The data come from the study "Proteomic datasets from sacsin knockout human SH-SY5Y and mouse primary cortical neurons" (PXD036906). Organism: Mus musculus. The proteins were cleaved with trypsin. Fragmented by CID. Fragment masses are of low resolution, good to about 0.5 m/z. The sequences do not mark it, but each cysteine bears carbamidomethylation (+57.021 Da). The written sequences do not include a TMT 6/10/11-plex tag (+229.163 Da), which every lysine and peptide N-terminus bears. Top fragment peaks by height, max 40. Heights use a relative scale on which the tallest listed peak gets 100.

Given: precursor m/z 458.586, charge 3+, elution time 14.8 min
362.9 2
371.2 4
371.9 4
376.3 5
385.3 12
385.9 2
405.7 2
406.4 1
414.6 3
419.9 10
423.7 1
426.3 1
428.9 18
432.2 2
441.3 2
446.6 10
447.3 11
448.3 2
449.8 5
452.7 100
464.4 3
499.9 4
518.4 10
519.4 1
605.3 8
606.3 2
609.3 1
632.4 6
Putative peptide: EGTDHSAAK, 98%
Modifications: only the fixed ones
Chemical formula: C52[13C]8H98N14[15N]2O20
Explained intensity: 83%
Cleavages seen: 5 of 8
Taxon: Mus musculus
Measured neutral mass: 1372.736 Da
Order not fixed by the main ion series: E1-D4
Matched peaks:
- 376.3: y1 +K
- 447.3: y2 +A
- 518.4: y3 +A
- 605.3: y4 +S
- 371.9: y5(2+) +H
- 632.4: b4
- 385.3: b5(2+) +H
- 428.9: b6(2+) +S
- 464.4: b7(2+) +A
- 419.9: b6-H2O(2+)
- 452.7: precursor-H2O(3+)
- 448.3: y2 isotope
- 519.4: y3 isotope
- 606.3: y4 isotope